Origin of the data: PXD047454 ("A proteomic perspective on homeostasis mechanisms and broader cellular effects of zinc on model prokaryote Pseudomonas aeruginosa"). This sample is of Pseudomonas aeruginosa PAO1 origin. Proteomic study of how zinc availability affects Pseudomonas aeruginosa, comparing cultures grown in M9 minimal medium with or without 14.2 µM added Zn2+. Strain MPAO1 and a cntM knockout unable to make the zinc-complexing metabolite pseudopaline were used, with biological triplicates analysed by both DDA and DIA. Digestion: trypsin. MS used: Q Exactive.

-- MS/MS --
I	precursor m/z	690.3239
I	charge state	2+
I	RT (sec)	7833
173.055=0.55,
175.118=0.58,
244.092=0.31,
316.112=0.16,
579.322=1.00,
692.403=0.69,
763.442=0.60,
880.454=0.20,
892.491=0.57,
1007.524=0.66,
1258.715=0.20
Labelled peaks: 175.12 [y1], 579.32 [y5], 692.40 [y6], 763.44 [y7], 892.49 [y8], 173.06 [b2], 244.09 [b3], 316.11 [internal AED]
Possible sequences:
#1 DGAEDEAISVFAR - 99%
Modified residues: none; Mass error: -2.3 ppm; Backbone bonds with an ion: 7 of 12; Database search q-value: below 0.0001; Protein: S1 motif domain-containing protein (PA5201, Q9HTY8); Location: 303-315; Organism: Pseudomonas aeruginosa; Observed mass: 1378.633 Da